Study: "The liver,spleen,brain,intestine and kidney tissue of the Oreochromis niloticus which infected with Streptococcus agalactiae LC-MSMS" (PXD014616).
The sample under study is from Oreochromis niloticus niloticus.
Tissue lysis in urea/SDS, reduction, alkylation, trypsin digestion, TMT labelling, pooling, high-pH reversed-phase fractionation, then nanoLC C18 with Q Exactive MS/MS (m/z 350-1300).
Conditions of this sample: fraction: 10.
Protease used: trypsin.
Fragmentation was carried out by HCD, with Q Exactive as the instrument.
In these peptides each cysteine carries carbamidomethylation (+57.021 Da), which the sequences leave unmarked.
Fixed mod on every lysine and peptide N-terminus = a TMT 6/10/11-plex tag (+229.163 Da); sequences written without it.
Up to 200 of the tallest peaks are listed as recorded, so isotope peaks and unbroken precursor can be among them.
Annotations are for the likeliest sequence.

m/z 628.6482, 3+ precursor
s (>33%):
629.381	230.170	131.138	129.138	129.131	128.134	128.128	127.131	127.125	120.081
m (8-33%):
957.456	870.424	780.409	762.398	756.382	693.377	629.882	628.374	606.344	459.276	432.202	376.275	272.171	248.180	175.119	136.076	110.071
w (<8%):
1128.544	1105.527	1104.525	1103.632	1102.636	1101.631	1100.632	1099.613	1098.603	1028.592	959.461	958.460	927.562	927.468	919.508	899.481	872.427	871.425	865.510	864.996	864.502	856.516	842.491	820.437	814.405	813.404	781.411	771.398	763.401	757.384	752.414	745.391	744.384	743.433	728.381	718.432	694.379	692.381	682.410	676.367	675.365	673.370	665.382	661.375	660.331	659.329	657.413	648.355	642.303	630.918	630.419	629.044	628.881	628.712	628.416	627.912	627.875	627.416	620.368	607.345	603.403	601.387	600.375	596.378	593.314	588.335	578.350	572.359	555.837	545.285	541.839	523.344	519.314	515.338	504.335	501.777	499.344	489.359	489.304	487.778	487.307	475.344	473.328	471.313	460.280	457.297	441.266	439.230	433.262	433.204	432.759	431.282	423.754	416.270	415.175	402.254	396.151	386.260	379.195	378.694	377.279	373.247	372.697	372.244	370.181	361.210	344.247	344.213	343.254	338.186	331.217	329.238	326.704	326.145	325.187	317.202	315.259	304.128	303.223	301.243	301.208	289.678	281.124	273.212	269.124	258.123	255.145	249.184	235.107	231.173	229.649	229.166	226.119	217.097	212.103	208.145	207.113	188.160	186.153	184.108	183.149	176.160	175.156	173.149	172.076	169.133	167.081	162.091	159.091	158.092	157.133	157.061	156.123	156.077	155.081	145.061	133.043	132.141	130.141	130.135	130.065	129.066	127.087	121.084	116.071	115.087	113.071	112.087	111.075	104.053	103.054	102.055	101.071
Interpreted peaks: y1 +R 175.119 | y2 +P 272.171 | y3 +C 432.202 | y4 +I 545.285 | y5 +N 659.329 | y6 +P 756.382 | y6^2 378.694 | y7 +G 813.404 | y8 +G 870.424 | y9 +S 957.456 | y10 +F 1104.525 | b1 +A 301.208 | b2 +A 372.244 | b3 +S 459.276 | b4 +F 606.344 | b5 +S 693.377 | b6 +S 780.409 | b7 +F 927.468 | b10 +SGG 1128.544 | y1-17 158.092 | y2-17 255.145 | y3-17 415.175 | y5-17 642.303 | y6-17^2 370.181 | b3-18 441.266 | b4-18 588.335 | b5-18 675.365 | b6-18 762.398 | a1 273.212 | a2 344.247 | a3 431.282 | a4 578.350 | a5 665.382 | a6 752.414 | a7 899.481 | int(GP-28) 127.087 | int(SG) 145.061 | int(GP) 155.081 | int(PN-28) 184.108 | int(SF-28) 207.113 | int(PN) 212.103 | int(SF-18) 217.097 | int(SF) 235.107 | int(GPN) 269.124 | int(PNI) 325.187 | int(GGPN) 326.145 | imm(R-17) 112.087 | imm(F) 120.081 | imm(C(cam)) 133.043 | cleaved tag 230.170 | tag reporter 127.125 | tag reporter 127.131 | tag reporter 128.128 | tag reporter 128.134 | tag reporter 129.131 | tag reporter 129.138 | tag reporter 130.135 | tag reporter 130.141 | tag reporter 131.138 | imm(F) isotope 121.084 | tag reporter isotope 132.141 | cleaved tag isotope 231.173 | b2 isotope 373.247 | y6^2 isotope 379.195 | y3 isotope 433.204 | b3 isotope 460.280 | b4 isotope 607.345 | y5 isotope 660.331 | b5-18 isotope 676.367 | b5 isotope 694.379 | y6 isotope 757.384 | b6-18 isotope 763.401 | b6 isotope 781.411 | y7 isotope 814.405 | y8 isotope 871.425 | y8 2nd isotope 872.427 | y9 isotope 958.460 | y9 2nd isotope 959.461 | y10 isotope 1105.527
Sequence: AASFSSFSGGPNICPR 99%
Chemical formula: C79[13C]4H127N22[15N]O25S; Monoisotopic mass: 1882.9199 Da; Precursor mass error: +1.5 ppm; Backbone bonds with an ion: 15 of 15; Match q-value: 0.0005; Protein's organism: Oreochromis niloticus; Residues whose order the peaks leave open: none